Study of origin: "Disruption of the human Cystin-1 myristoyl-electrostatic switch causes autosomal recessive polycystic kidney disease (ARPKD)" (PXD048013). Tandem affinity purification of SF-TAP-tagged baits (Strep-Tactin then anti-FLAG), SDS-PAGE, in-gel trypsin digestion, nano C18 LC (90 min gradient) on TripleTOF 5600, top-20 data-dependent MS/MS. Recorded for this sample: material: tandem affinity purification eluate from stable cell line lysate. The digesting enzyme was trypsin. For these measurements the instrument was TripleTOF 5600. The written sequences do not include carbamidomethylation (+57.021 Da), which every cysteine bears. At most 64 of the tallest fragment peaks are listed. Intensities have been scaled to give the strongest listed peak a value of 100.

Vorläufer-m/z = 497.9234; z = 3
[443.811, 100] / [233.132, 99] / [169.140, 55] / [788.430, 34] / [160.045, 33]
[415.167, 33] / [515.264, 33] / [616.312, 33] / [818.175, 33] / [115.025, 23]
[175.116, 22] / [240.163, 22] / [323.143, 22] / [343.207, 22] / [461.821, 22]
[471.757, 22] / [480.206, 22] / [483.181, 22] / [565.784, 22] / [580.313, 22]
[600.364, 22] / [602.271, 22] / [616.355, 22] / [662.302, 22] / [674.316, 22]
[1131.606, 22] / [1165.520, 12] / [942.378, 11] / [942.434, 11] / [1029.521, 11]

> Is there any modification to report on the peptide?
Reportable modification: yes; oxidation on M1.

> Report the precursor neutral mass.
1490.748 Da [(m/z − 1.00728) × 3].

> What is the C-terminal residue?
Arginine (R)

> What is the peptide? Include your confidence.
M[Oxidation]ITTSGPTSEKPAR 99%

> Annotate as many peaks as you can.
y1 (175.116), a2 (233.132), y3 (343.207), y9++ (471.757), y10++ (515.264), y11++ (565.784), y12++ (616.312), y7 (788.430), y10 (1029.521)

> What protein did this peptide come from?
Mitogen-activated protein kinase kinase kinase 7 (Map3k7, Q62073), residues 437 to 450.

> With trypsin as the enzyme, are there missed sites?
It has none.

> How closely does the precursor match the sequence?
Against the calculated m/z of 497.9206, the error is +5.7 ppm.

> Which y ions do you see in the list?
y1, y3, y7, y9, y10, y11 and y12.